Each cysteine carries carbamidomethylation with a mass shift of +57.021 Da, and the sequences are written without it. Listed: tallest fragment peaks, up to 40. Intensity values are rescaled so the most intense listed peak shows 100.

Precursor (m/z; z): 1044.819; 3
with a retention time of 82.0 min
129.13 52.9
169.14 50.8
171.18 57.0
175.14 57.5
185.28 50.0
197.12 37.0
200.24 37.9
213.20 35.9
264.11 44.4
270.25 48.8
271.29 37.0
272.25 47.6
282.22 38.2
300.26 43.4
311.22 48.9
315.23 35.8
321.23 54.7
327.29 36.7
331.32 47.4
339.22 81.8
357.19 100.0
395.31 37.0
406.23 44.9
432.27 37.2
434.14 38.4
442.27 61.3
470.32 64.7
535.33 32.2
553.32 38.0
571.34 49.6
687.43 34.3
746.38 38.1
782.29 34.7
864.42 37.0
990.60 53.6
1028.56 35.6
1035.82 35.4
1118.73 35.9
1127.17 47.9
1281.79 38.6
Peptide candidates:
1) (ac)-EQGLTPVLCIGETEAENEAGKTEEVCAR, probability 0.40
Measured neutral mass: 3131.435 Da
Labelled peaks: y1 at 175.14, a2 at 272.25, b2 at 300.26, b3-H2O at 339.22, b3 at 357.19, y3 at 406.23, b4 at 470.32, b5-H2O at 553.32, b5 at 571.34, y14^2 at 782.29, y7 at 864.42, y18^2 at 990.60, y20^2 at 1127.17, y23^2 at 1281.79

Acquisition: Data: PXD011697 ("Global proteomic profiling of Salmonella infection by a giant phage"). The biological material was derived from Salmonella phage SPN3US. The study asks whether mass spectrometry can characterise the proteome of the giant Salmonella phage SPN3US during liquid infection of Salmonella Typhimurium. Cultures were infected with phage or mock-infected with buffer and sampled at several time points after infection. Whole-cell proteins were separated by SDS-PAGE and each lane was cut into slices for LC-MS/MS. Sample conditions: material: cells; medium: M9CA medium with glucose. Proteins were proteolysed with trypsin. MS used: Orbitrap Fusion Lumos. Fragment masses are of low resolution, good to about 0.5 m/z.